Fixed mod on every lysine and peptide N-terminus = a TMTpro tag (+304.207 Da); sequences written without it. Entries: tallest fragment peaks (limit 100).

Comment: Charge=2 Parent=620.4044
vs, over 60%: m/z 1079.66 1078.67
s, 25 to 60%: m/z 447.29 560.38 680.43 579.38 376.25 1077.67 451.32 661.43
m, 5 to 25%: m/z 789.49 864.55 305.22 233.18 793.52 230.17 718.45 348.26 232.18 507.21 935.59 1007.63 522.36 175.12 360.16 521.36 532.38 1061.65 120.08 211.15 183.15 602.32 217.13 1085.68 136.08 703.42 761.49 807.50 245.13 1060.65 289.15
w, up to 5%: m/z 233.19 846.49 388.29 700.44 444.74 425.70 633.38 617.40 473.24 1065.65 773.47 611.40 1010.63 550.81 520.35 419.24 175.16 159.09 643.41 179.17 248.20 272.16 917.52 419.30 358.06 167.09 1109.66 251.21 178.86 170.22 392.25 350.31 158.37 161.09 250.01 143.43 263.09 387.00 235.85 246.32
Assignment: AALTGAK (99%)
PTMs: only the fixed ones | Molecular formula: C43[13C]14H100N10[15N]4O15 | Precursor mass error: +8.0 ppm | Share of listed intensity explained: 45% | Backbone bonds with an ion: 6 of 6 | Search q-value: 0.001 | Organism: Mus musculus | Precursor neutral mass: 1238.794 Da
Explained peaks: 272.16 = internal LTG, 305.22 = intact tag, 348.26 = a1+, 376.25 = b1+, 419.30 = a2+, 447.29 = b2+, 451.32 = y1+, 522.36 = y2+, 532.38 = a3+, 560.38 = b3+, 579.38 = y3+, 611.40 = p-H2O++, 643.41 = b4-H2O+, 661.43 = b4+, 680.43 = y4+, 700.44 = b5-H2O+, 718.45 = b5+, 761.49 = a6+, 789.49 = b6+, 793.52 = y5+, 864.55 = y6+

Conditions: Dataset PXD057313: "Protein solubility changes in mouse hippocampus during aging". This sample is of Mus musculus origin. Protease: trypsin. The instrument was Orbitrap Exploris 480, and the fragmentation method was HCD.